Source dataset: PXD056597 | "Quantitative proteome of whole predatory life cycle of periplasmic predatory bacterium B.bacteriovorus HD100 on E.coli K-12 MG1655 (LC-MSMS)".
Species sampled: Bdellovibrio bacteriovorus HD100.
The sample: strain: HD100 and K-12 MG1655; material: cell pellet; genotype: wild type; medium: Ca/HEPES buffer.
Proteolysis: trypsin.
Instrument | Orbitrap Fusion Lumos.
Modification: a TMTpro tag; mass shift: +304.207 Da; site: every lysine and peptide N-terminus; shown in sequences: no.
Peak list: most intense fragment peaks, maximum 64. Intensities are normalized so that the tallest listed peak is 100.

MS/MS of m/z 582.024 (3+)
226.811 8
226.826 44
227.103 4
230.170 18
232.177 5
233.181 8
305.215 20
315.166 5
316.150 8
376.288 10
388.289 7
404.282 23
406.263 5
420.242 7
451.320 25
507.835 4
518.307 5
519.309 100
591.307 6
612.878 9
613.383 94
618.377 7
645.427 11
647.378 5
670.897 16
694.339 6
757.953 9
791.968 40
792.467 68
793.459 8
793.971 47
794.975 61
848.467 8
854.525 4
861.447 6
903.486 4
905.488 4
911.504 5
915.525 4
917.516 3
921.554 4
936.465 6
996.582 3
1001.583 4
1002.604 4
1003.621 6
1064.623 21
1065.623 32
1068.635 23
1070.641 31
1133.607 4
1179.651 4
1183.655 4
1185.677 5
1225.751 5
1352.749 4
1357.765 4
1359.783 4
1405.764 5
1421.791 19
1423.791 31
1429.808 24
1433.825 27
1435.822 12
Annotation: 451.320 y1 +K, 507.835 y3(2+) +MK, 1225.751 y5 +PN, 613.383 y5(2+), 670.897 y6(2+) +D, 404.282 b1 +V, 519.309 b2 +D, 861.447 b5 +PNM, 647.378 b6(2+) +K, 376.288 a1, 305.215 whole tag
Top candidate: VDPNMKK 99%
Mods: only the fixed ones
Monoisotopic mass: 1743.0535 Da
Intensity explained: 30%
Bonds covered: 5 of 6
From protein: Polyketide cyclase (Bd3674, Q6MH82)
Measured neutral mass: 1743.050 Da
Order not shown by the fragments: P3-N4